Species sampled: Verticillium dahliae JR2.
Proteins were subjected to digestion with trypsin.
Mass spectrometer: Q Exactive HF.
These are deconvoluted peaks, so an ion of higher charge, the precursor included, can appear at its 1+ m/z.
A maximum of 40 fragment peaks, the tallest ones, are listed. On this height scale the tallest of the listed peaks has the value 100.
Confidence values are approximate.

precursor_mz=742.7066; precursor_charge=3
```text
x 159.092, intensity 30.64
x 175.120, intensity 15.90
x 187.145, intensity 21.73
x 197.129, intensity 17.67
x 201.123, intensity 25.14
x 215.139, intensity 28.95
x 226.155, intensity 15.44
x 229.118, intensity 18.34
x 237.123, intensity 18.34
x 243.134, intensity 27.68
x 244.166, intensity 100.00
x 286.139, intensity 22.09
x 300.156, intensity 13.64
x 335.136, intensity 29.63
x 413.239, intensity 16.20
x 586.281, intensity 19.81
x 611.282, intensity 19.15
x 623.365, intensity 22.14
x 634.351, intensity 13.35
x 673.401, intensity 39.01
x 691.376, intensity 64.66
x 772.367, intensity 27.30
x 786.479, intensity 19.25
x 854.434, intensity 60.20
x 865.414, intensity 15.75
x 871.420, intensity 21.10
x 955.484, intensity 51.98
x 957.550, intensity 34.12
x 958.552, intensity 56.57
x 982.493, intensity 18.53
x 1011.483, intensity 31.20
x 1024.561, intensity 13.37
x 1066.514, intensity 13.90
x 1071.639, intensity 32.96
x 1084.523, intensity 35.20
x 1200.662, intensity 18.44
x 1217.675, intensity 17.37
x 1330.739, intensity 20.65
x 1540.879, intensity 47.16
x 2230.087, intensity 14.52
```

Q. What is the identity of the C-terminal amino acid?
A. Lysine, K.

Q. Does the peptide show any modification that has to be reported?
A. No modification to report.

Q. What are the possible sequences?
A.
- LTQNEWVGTLETYGYNIPK (almost certain)

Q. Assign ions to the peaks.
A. 159.092 (immonium W), 187.145 (a2+), 197.129 (b2-H2O+), 215.139 (b2+), 226.155 (y2-H2O+), 243.134 (internal LE), 244.166 (y2+), 335.136 (internal GYN), 586.281 (b5+), 634.351 (y5+), 691.376 (y6+), 772.367 (b6+), 854.434 (y7+), 871.420 (b7+), 955.484 (y8+), 1011.483 (b9-H2O+), 1066.514 (y9-H2O+), 1084.523 (y9+)

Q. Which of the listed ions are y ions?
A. y2, y5, y6, y7, y8 and y9.

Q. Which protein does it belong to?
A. Alpha-aminoadipate reductase (BJF96_g502, A0AA45ARC2), residues 1039 to 1057 (other genes whose proteins hold it: 1).